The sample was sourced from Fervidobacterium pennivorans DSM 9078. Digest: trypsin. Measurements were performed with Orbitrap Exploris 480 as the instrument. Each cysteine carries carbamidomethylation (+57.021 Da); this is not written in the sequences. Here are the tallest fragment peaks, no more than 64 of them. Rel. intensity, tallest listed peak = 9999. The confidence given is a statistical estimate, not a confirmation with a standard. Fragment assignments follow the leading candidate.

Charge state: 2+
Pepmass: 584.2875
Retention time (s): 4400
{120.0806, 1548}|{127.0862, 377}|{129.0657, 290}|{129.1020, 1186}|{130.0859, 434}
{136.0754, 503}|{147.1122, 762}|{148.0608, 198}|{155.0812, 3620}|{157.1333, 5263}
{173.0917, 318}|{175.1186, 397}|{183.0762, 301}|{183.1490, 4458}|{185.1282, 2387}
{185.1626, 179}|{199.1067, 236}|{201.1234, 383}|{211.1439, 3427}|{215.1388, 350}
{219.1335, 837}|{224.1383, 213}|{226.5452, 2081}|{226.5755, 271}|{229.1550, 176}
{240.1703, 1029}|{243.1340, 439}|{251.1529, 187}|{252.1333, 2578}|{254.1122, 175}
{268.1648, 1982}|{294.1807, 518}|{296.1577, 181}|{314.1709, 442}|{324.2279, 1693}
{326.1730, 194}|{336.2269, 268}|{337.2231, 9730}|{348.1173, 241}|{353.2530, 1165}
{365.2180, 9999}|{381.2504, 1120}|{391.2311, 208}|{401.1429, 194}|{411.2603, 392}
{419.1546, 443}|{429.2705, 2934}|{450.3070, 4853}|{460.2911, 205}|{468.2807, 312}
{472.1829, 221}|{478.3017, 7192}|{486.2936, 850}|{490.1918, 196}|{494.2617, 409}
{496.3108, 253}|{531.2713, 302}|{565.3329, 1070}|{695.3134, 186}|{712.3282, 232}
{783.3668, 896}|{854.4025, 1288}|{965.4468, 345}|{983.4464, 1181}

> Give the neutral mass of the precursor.
1166.560 Da; that is (m/z − 1.00728) times 2.

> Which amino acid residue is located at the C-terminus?
Lysine, i.e. K.

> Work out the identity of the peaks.
147.1122 y1, 294.1807 y2, 365.2180 y3, 494.2617 y4, 712.3282 y5, 783.3668 y6, 854.4025 y7, 983.4464 y8, 185.1282 b2, 314.1709 b3, 129.1020 y1-H2O, 130.0859 y1-NH3, 296.1577 b3-H2O, 157.1333 a2, 401.1429 internal AW[Dioxidation]E-H2O, 419.1546 internal AW[Dioxidation]E, 490.1918 internal EAAW[Dioxidation], 120.0806 imm(F)

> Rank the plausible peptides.
ALEAAW[Dioxidation]EAFK 90%